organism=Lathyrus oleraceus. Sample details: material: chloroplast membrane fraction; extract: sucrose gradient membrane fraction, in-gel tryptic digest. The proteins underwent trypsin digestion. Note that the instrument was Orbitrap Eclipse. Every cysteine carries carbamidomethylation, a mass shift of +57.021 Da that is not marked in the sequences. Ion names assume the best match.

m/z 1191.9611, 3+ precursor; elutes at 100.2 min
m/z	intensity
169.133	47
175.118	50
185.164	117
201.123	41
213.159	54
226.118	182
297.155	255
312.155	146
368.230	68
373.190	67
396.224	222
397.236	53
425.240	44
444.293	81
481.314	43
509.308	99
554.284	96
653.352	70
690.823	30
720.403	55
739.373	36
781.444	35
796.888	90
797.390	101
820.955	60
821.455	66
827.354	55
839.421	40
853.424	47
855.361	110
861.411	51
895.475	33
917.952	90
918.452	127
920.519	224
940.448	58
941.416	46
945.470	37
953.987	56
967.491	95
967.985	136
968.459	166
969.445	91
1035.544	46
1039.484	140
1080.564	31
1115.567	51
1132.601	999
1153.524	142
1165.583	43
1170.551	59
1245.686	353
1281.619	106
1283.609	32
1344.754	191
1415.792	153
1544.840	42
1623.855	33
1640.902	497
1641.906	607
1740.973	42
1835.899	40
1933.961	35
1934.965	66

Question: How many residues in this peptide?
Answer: Peptide length = 32 residues.

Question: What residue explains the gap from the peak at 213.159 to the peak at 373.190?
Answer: Observed 160.031, residue mass 160.031, matched to cysteine (C) with carbamidomethylation.

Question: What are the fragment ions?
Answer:
1132.601,y10
1641.906,y15 13C
1640.902,y15
1245.686,y11
297.155,int(PQA)
920.519,y8
396.224,int(VPQA)
1344.754,y12
226.118,int(PQ)
1415.792,y13
312.155,int(PVD)
1153.524,b10
1039.484,b9
967.985,b17^2 13C
918.452,b16^2 13C
185.164,a2
855.361,b7
1281.619,b11
797.390,b14^2 13C
509.308,int(PQAVL)
554.284,int(PVDIE)
967.491,b17^2
796.888,b14^2
917.952,b16^2
444.293,y4
653.352,int(PVDIEV)
373.190,b3
821.455,y15^2 13C
1934.965,b17 13C
820.955,y15^2
720.403,y6
213.159,b2
1115.567,b20^2
175.118,y1
853.424,b15^2
1035.544,y9
425.240,int(PVDI)
201.123,int(TV)
739.373,b13^2
1933.961,b17

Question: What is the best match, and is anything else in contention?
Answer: IVCANCHLANKPVDIEVPQAVLPDTVFEAVVR
How sure: 99%

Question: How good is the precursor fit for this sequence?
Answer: Using the theoretical m/z of 1191.9567, one obtains an error of +3.7 ppm.

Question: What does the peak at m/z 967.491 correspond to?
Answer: The peak at m/z 967.491 comes from b17^2, that is, the first 17 residues (IVCANCHLANKPVDIEV), charge 2+.

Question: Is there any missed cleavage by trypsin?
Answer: No missed cleavages.